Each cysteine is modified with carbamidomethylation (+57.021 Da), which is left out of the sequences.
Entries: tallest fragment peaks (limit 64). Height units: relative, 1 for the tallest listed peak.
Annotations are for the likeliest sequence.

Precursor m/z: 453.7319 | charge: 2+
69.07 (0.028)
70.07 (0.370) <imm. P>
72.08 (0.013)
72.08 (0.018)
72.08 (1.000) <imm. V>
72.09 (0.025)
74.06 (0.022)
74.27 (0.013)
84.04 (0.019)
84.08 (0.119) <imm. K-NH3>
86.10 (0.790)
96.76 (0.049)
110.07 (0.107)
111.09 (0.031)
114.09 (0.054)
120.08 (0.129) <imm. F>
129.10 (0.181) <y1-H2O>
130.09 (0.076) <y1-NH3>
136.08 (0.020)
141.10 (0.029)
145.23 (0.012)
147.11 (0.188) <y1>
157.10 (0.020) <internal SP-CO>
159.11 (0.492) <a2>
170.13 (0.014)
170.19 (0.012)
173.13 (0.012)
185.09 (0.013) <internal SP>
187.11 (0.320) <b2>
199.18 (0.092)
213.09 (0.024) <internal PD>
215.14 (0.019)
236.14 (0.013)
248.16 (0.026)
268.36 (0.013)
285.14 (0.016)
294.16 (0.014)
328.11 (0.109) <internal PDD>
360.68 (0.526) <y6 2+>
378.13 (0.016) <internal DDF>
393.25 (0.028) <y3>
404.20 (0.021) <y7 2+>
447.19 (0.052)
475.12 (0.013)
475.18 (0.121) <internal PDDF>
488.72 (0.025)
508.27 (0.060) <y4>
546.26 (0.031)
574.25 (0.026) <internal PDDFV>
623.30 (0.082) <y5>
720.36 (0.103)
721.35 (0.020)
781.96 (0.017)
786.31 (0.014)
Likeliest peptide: VSPDDFVK, 0.99
Elemental formula: C41H63N9O14
Monoisotopic mass: 905.4494 Da
Precursor mass error: -0.2 ppm
Cleavages seen: 6 of 7
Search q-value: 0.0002
Protein: Hydroxymethylglutaryl-CoA synthase (TRIADDRAFT_27878, B3S1Q3)
Residues: 407-414
Residues whose order the peaks leave open: F6-V7

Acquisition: This sample is of Trichoplax sp. H2 origin. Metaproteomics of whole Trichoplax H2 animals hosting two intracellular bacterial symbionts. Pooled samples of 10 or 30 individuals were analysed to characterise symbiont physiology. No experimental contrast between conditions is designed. Recorded for this sample: material: whole animals. The protease used was trypsin. MS instrument: Q Exactive | fragmentation: HCD.